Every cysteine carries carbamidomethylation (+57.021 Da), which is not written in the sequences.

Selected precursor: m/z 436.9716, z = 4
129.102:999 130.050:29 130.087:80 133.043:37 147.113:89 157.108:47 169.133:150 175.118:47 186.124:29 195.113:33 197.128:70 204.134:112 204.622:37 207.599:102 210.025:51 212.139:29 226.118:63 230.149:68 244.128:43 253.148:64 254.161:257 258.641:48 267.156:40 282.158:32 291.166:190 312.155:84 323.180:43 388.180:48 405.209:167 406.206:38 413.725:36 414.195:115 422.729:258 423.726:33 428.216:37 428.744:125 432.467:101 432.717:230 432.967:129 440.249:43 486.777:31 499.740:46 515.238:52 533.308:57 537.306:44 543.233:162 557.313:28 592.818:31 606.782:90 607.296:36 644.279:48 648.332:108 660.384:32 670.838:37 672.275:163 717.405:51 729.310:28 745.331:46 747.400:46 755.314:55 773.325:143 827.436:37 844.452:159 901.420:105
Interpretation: RPCEETKPVDKNSGK [confident, 99%]
Mods: only the fixed ones | Formula: C71H121N23O26S | Order taken from the database: R1-P2
Peak assignments: {"y1-H2O": 129.102, "y8++": 422.729, "b2": 254.161, "p-NH3++++": 432.717, "y3": 291.166, "y4": 405.209, "b5": 672.275, "b4": 543.233, "y8": 844.452, "PV-CO internal": 169.133, "b6": 773.325, "p-NH3++++ isotope": 432.967, "b3": 414.195, "y2": 204.134, "y6": 648.332, "b7": 901.420, "b3++": 207.599, "p-H2O++++": 432.467, "b10++": 606.782, "y1": 147.113, "PVD internal": 312.155, "y1-NH3": 130.087, "PV internal": 197.128, "TK internal": 230.149, "y5": 533.308, "b6-H2O": 755.314, "a4": 515.238, "y5-NH3++": 258.641, "y4-NH3": 388.180, "a5": 644.279, "b8++": 499.740, "a6": 745.331, "y7": 747.400, "y10++": 537.306, "DK internal": 244.128, "KPVD internal": 440.249, "y5++": 267.156, "y4 isotope": 406.206, "b11++": 670.838, "imm C(cam)": 133.043, "y8-H2O++": 413.725, "y8+++": 282.158, "y11-H2O++": 592.818, "y9++": 486.777, "y2-H2O": 186.124, "TK-H2O internal": 212.139}

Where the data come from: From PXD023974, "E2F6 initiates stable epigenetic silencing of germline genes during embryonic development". Derived from Mus musculus. Data were collected on Q Exactive Plus.